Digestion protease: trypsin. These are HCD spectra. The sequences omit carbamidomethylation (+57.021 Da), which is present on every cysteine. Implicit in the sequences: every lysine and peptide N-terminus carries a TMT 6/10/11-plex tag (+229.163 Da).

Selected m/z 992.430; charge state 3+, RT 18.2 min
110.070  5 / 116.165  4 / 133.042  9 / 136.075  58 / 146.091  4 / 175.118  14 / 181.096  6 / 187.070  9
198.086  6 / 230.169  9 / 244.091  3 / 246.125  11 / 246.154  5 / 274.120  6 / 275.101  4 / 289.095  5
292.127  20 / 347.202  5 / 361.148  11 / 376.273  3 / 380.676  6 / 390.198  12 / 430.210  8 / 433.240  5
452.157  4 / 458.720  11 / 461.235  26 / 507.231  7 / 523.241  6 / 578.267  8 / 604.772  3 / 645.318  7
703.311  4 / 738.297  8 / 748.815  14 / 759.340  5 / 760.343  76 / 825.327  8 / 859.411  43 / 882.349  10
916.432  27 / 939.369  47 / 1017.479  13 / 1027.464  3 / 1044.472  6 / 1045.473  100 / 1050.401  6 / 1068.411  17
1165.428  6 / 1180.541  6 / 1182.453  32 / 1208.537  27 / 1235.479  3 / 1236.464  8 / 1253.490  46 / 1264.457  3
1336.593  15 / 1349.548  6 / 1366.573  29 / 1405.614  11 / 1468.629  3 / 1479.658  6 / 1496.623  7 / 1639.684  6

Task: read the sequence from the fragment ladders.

Precursor: m/z 992.430; charge: 3+; neutral mass: 2974.268 Da.

Reading from the C-terminal end, the y series starts at water plus a proton (19.018):
y1 175.118: +156.100 = R
y2 246.154: +71.036 = A
y3 347.202: +101.048 = T
y4 507.231: +160.029 = C(+57.02)
y5 578.267: +71.036 = A
y6 738.297: +160.030 = C(+57.02)
y7 825.327: +87.030 = S
y8 882.349: +57.022 = G
y9 939.369: +57.020 = G
y10 1068.411: +129.042 = E
y11 1182.453: +114.042 = N
y12 1253.490: +71.037 = A
y13 1366.573: +113.083 = L/I
y14 1479.658: +113.085 = L/I
y15 1639.684: +160.026 = C(+57.02)
Intact peptide (MH+) less the final y ion: 1335.59 = residues left unassigned

The b series goes from the N-terminus, and its starting value is a proton (1.007):
b1 390.198: +389.191 = C(+57.02) with the terminal +229.16
b2 461.235: +71.037 = A
b4 645.318: +184.083 = a mass that would fit P + S
b5 760.343: +115.025 = D
b6 859.411: +99.068 = V
b7 916.432: +57.021 = G
b8 1045.473: +129.041 = E
b9 1208.537: +163.064 = Y
b10 1336.593: +128.056 = Q
b11 1496.623: +160.030 = C(+57.02)

Partial sequence: CA[gap 184.083]DVGEYQCLLANEGGSCACTAR. L is written for L/I.

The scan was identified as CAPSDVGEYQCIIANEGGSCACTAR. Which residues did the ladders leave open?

184.083: PS, 184.085 by calculation
Whole peptide: calculated 2974.288 Da, measured 2974.268.

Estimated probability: 0.99
Peak labels: 133.042 = immonium C(cam); 136.075 = immonium Y; 175.118 = y_1+; 187.070 = int GE; 230.169 = tag ion; 244.091 = int NE; 246.125 = int CI-CO; 246.154 = y_2+; 274.120 = int CI; 289.095 = int QC; 292.127 = int YQ; 347.202 = y_3+; 390.198 = b_1+; 433.240 = a_2+; 452.157 = int YQC; 461.235 = b_2+; 507.231 = y_4+; 578.267 = y_5+; 645.318 = b_4+; 738.297 = y_6+; 760.343 = b_5+; 825.327 = y_7+; 859.411 = b_6+; 882.349 = y_8+; 916.432 = b_7+; 939.369 = y_9+; 1017.479 = a_8+; 1027.464 = b_8-H2O+; 1045.473 = b_8+; 1050.401 = y_10-H2O+; 1068.411 = y_10+; 1165.428 = y_11-NH3+; 1180.541 = a_9+; 1182.453 = y_11+; 1208.537 = b_9+; 1235.479 = y_12-H2O+; 1236.464 = y_12-NH3+; 1253.490 = y_12+; 1336.593 = b_10+; 1349.548 = y_13-NH3+; 1366.573 = y_13+; 1468.629 = a_11+; 1479.658 = y_14+; 1496.623 = b_11+; 1639.684 = y_15+